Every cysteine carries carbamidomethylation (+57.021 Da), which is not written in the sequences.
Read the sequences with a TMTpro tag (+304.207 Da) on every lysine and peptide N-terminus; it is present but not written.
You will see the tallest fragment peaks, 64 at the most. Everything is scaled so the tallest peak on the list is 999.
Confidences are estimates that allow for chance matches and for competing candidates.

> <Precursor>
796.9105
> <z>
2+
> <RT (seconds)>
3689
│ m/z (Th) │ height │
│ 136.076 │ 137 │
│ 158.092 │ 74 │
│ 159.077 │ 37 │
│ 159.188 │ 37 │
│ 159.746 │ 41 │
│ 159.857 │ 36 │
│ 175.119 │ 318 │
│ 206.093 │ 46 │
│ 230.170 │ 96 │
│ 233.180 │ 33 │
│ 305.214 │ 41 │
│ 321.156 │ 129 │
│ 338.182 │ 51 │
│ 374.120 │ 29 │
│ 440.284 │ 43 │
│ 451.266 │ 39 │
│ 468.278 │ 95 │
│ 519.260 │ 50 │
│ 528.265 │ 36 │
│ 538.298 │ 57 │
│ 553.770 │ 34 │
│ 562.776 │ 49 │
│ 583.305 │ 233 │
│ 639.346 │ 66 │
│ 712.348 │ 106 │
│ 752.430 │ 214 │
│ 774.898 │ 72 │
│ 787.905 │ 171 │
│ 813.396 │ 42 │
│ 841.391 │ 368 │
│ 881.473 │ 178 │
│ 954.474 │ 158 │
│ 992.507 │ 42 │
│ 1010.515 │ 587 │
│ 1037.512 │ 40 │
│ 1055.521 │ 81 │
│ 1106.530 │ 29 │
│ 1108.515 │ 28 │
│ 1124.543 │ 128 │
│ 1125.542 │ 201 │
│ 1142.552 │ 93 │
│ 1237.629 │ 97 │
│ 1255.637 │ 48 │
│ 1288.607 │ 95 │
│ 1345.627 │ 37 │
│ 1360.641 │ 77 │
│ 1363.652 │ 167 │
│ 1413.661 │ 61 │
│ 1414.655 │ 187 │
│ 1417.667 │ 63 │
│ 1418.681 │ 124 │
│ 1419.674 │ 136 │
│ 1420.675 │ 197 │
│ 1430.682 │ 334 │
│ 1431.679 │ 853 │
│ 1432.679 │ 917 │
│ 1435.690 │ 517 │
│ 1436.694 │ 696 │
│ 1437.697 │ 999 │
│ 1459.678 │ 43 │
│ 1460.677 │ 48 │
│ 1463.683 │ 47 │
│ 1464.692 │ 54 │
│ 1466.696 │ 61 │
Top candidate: YDEEITSLYR
Match confidence: 99%
Other contenders: n/a
Chemical formula: C65[13C]7H110N14[15N]2O24
Monoisotopic mass: 1591.8054 Da
Explained intensity: 38%
Residues whose order the peaks leave open: none
Fragment matches: 136.076 [Imm-Y]; 158.092 [y1-NH3]; 175.119 [y1]; 305.214 [intact tag]; 321.156 [y2-NH3]; 338.182 [y2]; 374.120 [internal-DEE]; 440.284 [a1]; 451.266 [y3]; 468.278 [b1]; 538.298 [y4]; 583.305 [b2]; 639.346 [y5]; 712.348 [b3]; 752.430 [y6]; 787.905 [p-H2O^2]; 813.396 [a4]; 841.391 [b4]; 881.473 [y7]; 954.474 [b5]; 992.507 [y8-H2O]; 1010.515 [y8]; 1037.512 [b6-H2O]; 1055.521 [b6]; 1108.515 [y9-NH3]; 1124.543 [b7-H2O]; 1125.542 [y9]; 1142.552 [b7]; 1237.629 [b8-H2O]; 1255.637 [b8]

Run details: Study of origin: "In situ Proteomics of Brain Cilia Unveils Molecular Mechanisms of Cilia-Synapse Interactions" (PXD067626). Species sampled: Mus musculus. The sample: extract: streptavidin-enriched biotinylated proteins; fraction: fraction 3. The digestion used trypsin. The method of fragmentation was HCD.